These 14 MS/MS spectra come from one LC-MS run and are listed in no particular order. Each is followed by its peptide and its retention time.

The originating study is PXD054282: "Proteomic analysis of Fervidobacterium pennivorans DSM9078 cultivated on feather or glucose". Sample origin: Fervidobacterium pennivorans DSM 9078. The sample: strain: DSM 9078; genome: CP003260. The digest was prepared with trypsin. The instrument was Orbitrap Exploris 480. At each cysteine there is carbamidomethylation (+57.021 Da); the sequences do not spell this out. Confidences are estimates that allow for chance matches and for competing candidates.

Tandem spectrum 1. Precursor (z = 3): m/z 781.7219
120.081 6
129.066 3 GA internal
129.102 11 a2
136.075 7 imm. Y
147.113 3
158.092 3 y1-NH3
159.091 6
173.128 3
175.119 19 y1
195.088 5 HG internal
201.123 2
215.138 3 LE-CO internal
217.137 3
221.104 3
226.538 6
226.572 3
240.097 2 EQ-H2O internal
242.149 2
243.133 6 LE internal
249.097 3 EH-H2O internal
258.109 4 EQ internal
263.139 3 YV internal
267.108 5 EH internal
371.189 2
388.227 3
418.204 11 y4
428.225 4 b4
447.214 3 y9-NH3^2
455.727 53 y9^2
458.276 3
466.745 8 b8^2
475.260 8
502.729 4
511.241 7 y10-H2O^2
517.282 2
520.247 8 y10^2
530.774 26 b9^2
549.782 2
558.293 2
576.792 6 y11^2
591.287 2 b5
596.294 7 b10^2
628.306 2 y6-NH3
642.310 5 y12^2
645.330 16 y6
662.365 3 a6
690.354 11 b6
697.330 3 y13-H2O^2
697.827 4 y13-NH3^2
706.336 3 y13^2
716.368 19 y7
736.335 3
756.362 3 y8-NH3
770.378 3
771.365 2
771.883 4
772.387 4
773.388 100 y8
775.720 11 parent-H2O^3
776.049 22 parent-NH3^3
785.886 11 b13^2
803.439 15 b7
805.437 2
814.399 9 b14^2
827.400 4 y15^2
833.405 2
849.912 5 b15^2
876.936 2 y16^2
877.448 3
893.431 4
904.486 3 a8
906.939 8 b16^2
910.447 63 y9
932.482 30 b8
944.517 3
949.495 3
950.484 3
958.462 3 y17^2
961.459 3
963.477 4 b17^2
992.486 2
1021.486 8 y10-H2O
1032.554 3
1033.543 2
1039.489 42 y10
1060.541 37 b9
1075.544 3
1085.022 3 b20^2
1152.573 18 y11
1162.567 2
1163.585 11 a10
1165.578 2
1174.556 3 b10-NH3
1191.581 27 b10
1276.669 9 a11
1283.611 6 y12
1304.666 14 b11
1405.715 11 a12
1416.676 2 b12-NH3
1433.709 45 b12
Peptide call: VGDRYVLEQMLEHGANLGGER (99%)
RT (min): 73.2

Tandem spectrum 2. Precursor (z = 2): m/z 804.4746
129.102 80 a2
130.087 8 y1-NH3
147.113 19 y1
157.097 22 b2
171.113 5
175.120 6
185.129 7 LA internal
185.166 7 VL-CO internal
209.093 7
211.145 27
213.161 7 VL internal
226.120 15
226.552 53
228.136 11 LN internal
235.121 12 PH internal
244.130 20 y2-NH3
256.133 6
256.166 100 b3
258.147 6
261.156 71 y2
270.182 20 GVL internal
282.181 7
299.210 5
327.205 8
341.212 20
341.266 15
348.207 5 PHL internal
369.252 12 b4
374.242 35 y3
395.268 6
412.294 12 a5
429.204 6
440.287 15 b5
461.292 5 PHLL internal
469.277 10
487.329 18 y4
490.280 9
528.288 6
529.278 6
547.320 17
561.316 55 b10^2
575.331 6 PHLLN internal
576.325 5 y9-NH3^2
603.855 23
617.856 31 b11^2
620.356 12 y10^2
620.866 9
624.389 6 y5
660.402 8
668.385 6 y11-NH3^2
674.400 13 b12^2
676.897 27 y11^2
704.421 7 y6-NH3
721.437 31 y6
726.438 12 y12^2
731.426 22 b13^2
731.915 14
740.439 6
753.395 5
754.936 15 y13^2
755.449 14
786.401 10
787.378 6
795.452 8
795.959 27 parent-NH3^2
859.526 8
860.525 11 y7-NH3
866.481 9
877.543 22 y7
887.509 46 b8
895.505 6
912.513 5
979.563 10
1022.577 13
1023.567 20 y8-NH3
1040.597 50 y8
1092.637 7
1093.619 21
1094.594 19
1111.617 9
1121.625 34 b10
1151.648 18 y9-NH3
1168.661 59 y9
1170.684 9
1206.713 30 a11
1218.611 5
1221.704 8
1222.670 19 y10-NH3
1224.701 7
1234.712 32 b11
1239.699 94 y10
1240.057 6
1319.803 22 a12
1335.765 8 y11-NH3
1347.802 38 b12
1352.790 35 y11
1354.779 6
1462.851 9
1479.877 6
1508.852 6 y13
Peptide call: VGVLAQYRPHLLNK (99%)
RT (min): 47.4

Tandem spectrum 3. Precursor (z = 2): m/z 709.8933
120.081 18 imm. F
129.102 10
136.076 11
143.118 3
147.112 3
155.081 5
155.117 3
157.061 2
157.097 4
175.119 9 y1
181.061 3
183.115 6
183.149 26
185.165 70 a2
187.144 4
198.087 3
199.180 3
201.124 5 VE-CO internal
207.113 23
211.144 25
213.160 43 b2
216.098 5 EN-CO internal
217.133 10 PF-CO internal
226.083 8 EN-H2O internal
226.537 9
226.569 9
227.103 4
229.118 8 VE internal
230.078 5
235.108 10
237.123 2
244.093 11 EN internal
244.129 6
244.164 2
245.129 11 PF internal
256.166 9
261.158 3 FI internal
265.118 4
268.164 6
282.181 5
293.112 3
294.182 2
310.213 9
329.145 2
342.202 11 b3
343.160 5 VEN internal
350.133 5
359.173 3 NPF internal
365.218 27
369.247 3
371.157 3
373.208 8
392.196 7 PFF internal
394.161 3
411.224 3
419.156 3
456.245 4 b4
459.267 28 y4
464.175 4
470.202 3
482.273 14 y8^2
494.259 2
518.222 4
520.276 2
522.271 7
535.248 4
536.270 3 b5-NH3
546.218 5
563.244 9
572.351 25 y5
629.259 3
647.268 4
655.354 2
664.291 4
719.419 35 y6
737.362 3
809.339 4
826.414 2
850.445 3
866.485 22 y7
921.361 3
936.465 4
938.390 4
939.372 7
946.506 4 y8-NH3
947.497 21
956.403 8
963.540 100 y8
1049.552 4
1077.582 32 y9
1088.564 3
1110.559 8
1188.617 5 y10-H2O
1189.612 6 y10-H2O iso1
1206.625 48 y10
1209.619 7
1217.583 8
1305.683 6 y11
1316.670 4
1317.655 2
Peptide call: IVENPFFIGNLR (99%)
RT (min): 87.2

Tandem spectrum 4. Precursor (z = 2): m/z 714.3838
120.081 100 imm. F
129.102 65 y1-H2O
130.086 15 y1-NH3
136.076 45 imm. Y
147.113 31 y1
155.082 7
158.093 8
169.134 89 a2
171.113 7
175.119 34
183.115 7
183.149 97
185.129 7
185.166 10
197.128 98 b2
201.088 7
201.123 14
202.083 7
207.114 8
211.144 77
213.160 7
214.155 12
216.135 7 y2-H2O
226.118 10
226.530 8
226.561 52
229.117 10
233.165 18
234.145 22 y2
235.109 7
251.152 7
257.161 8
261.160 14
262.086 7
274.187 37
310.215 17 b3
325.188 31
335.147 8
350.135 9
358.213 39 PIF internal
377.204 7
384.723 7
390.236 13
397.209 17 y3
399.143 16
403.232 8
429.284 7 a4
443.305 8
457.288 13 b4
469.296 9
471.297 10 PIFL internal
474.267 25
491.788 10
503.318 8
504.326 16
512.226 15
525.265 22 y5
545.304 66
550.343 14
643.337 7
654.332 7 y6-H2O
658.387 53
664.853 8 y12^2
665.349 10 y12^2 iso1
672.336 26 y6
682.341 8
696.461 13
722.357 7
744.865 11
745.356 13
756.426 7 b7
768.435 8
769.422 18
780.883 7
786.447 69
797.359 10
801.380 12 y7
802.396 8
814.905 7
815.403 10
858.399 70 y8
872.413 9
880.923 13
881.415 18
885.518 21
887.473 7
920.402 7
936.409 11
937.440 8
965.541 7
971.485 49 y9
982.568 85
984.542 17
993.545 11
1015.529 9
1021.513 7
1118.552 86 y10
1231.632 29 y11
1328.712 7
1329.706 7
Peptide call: VPIFLGEFGAYSK (99%)
RT (min): 88.3

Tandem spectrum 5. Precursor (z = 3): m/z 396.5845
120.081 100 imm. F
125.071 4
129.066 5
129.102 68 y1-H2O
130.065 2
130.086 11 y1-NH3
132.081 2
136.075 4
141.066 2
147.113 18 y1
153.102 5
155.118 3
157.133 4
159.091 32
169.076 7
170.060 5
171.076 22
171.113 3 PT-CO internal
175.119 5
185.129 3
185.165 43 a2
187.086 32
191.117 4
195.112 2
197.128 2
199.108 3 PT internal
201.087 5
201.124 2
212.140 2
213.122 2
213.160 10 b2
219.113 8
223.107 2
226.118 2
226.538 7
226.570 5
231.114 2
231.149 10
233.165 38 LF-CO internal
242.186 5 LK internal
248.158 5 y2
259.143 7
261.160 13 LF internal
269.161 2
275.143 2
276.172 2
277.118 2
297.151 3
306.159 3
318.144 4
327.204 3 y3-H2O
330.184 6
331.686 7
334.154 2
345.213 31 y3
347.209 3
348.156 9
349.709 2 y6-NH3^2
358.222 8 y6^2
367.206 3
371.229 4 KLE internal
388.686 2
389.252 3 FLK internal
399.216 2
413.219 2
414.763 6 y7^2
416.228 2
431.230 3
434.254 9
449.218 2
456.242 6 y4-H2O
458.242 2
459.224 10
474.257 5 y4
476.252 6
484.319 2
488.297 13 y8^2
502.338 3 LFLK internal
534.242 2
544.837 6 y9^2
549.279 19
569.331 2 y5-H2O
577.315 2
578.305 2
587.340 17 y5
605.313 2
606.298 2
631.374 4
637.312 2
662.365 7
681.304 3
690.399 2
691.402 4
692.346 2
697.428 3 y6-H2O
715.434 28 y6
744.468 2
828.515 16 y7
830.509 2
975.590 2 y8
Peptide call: VLFLKLEPTK (99%)
RT (min): 59.8

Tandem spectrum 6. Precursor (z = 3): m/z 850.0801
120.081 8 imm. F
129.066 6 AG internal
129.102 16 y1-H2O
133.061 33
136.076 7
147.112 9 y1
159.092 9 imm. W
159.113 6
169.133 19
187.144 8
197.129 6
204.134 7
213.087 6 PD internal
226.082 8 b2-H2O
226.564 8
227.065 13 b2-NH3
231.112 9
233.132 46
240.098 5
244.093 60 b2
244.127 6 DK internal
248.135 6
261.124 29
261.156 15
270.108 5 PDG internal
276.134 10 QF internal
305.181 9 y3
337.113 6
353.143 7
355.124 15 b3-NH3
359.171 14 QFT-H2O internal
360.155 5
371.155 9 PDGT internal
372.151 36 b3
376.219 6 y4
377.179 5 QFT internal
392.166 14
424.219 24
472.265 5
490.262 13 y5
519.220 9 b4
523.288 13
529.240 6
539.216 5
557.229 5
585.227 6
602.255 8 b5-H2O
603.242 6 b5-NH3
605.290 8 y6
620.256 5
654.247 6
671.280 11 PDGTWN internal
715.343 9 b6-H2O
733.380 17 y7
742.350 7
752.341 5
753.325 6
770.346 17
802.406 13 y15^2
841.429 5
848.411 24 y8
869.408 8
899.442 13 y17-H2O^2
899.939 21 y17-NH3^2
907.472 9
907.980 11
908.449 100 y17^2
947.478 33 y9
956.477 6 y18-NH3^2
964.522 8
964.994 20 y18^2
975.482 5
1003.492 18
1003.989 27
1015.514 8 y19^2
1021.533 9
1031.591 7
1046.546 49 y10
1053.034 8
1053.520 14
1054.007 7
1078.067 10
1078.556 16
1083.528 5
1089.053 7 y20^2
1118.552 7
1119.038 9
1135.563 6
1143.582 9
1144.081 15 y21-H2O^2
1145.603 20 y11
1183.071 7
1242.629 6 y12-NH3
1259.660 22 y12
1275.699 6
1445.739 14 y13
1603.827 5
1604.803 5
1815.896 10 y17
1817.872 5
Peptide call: DQQFTLPDGTWNVVVDKDNAGTK (99%)
Likely co-fragmented peptide: M[Oxidation]LMNNLDPEVARDPANLIVYGGK, 3+, precursor 849.43. Ions: 204.13 (y2); 261.16 (y3); 392.17 (b3); 424.22 (y4); 523.29 (y5); 620.26 (b5); 1031.59 (y10)
RT (min): 79.7

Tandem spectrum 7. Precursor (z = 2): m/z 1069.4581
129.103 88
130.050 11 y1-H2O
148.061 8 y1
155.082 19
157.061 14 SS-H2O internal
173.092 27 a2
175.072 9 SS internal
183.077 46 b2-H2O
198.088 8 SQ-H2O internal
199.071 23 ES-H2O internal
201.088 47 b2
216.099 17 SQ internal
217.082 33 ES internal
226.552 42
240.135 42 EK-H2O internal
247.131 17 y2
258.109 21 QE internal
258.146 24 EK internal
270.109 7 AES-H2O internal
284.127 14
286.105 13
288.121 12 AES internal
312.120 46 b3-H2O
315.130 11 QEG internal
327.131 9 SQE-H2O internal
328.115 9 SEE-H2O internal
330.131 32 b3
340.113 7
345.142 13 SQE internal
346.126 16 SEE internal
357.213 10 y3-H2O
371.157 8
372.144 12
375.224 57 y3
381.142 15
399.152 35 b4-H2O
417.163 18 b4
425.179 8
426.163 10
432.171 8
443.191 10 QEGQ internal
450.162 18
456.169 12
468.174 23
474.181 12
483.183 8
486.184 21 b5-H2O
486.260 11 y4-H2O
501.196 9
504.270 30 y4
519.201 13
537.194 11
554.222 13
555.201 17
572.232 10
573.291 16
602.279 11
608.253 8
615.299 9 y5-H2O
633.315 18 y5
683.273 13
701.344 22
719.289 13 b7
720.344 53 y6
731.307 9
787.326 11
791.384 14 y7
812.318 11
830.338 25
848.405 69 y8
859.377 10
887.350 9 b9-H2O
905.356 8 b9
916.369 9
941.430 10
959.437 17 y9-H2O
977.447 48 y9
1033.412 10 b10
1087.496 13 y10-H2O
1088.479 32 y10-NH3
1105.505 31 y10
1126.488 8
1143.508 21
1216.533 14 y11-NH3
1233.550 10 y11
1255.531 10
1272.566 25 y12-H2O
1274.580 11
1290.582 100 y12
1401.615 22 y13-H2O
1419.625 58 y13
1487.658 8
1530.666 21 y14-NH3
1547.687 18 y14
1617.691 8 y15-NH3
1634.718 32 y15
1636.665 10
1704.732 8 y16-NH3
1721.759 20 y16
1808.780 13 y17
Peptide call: EAESSSQEGQQEGASEEKVE (99%)
RT (min): 18.6

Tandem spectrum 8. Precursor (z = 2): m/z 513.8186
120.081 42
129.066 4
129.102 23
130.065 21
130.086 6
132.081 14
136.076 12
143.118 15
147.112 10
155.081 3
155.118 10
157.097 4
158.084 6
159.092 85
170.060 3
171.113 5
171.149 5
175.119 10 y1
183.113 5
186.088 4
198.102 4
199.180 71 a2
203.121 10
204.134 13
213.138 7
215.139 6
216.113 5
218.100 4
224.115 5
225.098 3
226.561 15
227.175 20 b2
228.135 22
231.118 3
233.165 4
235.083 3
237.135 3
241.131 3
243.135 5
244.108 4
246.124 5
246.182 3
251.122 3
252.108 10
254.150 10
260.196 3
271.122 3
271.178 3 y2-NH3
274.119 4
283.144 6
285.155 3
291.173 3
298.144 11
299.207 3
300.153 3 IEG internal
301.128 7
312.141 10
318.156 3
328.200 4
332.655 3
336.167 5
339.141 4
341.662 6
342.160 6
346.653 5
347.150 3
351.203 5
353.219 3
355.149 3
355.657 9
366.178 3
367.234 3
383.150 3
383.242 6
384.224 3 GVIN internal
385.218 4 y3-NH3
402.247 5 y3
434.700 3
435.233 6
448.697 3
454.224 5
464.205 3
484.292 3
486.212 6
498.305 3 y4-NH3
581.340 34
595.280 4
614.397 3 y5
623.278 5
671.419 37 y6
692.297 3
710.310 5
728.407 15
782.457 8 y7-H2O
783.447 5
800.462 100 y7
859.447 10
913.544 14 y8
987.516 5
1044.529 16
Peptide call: IIEGVINLR (99%)
RT (min): 63.1

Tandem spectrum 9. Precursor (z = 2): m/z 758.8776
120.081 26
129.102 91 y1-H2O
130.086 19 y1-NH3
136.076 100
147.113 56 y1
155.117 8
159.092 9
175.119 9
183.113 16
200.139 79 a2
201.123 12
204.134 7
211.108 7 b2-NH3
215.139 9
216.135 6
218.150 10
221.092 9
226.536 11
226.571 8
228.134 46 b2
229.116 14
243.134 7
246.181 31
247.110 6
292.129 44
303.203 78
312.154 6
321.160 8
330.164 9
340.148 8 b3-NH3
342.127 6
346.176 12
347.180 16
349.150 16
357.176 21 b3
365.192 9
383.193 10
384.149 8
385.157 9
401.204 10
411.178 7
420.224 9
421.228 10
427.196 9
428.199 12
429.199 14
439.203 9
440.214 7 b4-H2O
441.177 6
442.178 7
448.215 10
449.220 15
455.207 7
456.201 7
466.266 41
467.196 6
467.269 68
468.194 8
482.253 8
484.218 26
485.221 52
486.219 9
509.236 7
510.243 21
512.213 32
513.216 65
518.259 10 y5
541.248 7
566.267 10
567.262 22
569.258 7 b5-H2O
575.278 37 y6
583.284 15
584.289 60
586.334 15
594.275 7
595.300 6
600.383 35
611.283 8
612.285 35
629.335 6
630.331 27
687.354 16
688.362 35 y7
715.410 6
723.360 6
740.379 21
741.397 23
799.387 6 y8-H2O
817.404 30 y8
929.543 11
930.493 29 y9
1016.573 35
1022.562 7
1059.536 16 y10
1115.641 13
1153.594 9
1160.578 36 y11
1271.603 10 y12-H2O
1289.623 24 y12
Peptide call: NLETEIELGGGQEK (99%)
RT (min): 57.5

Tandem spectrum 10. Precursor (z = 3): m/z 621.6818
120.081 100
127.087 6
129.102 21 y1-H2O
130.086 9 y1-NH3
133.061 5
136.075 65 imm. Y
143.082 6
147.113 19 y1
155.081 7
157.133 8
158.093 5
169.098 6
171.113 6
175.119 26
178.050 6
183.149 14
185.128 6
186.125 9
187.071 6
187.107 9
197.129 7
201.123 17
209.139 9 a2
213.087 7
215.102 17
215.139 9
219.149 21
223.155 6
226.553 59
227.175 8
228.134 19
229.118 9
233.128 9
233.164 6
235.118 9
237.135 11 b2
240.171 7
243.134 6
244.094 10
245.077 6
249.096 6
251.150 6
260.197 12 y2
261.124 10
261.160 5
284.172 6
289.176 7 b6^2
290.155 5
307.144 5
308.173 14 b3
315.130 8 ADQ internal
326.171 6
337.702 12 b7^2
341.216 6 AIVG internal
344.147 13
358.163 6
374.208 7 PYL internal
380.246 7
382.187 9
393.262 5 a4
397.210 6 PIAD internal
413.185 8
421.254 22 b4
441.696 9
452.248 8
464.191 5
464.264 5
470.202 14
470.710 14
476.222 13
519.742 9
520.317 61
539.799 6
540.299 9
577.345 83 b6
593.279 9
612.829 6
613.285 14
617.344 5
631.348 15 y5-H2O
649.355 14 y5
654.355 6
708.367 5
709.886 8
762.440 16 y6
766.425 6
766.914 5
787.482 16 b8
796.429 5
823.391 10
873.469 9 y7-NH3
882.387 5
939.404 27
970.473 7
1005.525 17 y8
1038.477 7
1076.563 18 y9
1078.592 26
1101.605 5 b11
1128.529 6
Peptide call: HVAIVGPIADQIEPYLK (99%)
RT (min): 81.5

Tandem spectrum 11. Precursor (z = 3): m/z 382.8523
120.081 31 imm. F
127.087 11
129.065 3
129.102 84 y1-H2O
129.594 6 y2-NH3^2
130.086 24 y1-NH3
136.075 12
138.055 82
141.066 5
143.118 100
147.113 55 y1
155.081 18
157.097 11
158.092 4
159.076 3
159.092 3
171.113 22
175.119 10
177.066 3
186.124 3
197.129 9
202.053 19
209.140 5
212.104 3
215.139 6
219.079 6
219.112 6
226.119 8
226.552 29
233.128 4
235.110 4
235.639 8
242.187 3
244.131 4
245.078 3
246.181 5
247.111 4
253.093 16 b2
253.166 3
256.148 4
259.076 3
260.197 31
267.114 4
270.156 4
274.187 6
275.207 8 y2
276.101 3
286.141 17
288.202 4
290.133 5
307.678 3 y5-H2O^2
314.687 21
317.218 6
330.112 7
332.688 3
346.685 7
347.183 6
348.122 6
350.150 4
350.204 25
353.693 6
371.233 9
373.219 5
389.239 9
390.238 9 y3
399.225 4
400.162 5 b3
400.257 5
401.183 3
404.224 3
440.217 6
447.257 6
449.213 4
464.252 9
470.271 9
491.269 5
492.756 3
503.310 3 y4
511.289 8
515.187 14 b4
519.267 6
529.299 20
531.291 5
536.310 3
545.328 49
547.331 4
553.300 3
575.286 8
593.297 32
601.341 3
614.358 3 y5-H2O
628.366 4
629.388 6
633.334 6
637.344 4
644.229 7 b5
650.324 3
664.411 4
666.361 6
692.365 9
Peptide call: HDFDELDKK (99%)
Likely co-fragmented peptide: AM[Oxidation]GVELK, 2+, precursor 382.20. Ions: 219.08 (b2); 260.20 (y2); 276.10 (b3); 389.24 (y3); 545.33 (y5); 692.37 (y6)
RT (min): 21.3

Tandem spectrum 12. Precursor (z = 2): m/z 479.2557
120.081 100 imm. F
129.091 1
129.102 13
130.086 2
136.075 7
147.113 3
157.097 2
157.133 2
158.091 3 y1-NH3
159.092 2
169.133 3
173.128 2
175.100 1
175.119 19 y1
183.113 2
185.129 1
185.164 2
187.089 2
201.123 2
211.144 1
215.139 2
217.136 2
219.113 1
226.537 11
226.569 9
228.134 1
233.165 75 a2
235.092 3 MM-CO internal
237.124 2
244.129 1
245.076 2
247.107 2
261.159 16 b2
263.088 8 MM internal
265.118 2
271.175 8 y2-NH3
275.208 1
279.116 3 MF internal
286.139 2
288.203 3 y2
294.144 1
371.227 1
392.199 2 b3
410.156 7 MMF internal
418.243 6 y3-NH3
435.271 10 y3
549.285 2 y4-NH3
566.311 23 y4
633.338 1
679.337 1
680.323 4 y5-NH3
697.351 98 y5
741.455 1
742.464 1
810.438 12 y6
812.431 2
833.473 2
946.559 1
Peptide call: FIMMFLR (99%)
RT (min): 89.0

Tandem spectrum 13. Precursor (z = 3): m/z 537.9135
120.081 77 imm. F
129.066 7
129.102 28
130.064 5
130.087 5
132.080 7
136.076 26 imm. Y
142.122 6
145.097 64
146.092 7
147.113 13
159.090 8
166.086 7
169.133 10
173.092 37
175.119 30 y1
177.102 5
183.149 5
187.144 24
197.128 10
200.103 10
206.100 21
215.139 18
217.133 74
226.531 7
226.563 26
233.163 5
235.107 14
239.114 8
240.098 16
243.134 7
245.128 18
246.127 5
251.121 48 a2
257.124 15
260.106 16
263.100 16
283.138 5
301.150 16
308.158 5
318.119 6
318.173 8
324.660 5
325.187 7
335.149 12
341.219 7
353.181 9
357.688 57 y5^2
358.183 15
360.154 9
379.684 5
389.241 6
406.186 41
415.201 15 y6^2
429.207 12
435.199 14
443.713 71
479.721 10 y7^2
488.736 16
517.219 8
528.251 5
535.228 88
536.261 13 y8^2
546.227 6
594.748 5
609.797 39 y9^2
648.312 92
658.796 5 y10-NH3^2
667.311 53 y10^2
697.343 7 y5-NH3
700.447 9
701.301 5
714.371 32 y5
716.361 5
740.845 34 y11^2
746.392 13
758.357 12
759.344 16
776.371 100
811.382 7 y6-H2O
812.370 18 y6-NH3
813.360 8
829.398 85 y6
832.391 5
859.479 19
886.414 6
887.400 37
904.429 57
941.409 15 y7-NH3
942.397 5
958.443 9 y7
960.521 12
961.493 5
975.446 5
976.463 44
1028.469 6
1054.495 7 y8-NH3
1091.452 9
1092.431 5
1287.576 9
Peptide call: MFDFLEDGYRYR (99%)
RT (min): 78.6

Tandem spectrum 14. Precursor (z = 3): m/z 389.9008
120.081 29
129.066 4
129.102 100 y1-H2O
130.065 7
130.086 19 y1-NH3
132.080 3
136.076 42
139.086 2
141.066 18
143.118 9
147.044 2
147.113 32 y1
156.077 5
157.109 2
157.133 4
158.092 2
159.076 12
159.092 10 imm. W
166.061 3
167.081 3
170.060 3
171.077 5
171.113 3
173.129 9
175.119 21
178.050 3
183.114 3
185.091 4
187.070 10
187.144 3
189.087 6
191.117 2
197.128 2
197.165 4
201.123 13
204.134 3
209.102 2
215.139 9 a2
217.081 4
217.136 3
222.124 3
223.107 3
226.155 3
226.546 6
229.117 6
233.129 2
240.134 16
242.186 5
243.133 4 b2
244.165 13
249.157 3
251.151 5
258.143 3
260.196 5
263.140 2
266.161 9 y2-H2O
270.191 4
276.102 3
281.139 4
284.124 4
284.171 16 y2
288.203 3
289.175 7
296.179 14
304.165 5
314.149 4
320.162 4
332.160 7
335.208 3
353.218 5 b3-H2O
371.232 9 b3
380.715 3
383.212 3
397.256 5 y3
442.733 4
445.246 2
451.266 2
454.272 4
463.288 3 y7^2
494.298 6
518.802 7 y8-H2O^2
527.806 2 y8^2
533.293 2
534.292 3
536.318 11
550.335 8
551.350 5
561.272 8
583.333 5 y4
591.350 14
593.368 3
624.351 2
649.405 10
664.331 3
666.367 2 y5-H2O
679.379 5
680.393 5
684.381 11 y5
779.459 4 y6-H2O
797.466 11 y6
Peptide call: IEKLTWIHK (99%)
RT (min): 33.2